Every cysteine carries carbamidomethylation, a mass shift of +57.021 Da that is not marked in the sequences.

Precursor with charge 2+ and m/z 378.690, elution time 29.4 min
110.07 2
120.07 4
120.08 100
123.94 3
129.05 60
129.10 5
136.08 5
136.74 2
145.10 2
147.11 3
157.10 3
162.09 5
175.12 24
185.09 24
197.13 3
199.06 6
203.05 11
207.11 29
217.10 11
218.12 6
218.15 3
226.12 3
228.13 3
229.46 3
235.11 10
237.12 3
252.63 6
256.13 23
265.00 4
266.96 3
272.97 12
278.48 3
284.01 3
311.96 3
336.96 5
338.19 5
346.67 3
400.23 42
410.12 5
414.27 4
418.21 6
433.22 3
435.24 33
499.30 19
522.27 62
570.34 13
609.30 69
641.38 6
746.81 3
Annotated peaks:
175.12 y1 +R
338.19 y2 +Y
435.24 y3 +P
522.27 y4 +S
609.30 y5 +S
235.11 b2 +FS
418.21 y3-NH3
252.63 y4-H2O^2
217.10 b2-H2O
207.11 a2
157.10 int(SP-CO)
185.09 int(SP)
120.08 Imm-F
136.08 Imm-Y
Hits:
1. FSSPYR, probability 99%
Calculated mass: 755.3602 Da | Share of listed intensity explained: 58%

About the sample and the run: Biological source: Homo sapiens. The peptides result from digestion with trypsin. Method used for fragmentation: HCD.